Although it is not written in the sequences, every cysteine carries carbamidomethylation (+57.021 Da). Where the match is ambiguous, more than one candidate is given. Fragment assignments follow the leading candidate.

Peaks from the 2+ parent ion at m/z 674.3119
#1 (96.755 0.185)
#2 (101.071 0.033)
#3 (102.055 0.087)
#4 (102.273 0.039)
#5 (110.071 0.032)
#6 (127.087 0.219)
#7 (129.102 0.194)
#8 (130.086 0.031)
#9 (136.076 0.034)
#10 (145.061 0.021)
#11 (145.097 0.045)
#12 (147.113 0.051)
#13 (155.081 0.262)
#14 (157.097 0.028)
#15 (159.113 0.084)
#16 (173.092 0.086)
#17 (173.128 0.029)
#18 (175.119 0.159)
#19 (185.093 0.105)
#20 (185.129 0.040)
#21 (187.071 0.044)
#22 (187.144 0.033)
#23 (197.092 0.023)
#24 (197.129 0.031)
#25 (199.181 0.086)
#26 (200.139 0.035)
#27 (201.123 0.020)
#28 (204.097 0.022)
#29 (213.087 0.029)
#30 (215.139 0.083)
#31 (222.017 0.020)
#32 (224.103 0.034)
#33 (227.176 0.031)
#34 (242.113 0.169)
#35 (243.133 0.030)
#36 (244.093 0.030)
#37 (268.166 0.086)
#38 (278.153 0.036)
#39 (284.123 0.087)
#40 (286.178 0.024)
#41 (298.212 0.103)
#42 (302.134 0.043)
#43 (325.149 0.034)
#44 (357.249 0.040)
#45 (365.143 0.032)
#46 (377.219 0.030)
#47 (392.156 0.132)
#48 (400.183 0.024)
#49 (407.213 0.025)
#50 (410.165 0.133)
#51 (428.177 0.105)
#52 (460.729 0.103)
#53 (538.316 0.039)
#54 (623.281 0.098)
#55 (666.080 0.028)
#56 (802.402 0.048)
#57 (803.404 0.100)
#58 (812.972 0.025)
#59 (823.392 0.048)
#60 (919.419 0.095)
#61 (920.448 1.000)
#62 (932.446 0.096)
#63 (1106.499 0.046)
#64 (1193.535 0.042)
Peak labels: 175.119 = y1+ | 623.281 = y5+ | 823.392 = y7+ | 920.448 = y8+ | 460.729 = y8++ | 1193.535 = y11+ | 155.081 = b2+ | 242.113 = b3+ | 428.177 = b5+ | 224.103 = b3-H2O+ | 410.165 = b5-H2O+ | 127.087 = a2+ | 400.183 = a5+ | 145.061 = internal SG | 157.097 = internal PS-CO | 173.128 = internal SI-CO | 185.093 = internal PS | 187.071 = internal GE | 201.123 = internal SI | 284.123 = internal GEP | 102.055 = imm E
Ranking:
  GPSGEPSISEMTR | 99%
Modifications: none
Share of listed intensity explained: 54%
Bond coverage: 6 of 12
Order taken from the database: G1-P2, G4-E5, S7-I8, S9-T12

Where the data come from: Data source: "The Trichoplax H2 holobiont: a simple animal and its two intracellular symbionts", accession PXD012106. Sample: Trichoplax sp. H2. Sample details: material: whole animals. Enzymatic digestion was performed using trypsin. Instrument used: Q Exactive. Fragmentation used: HCD.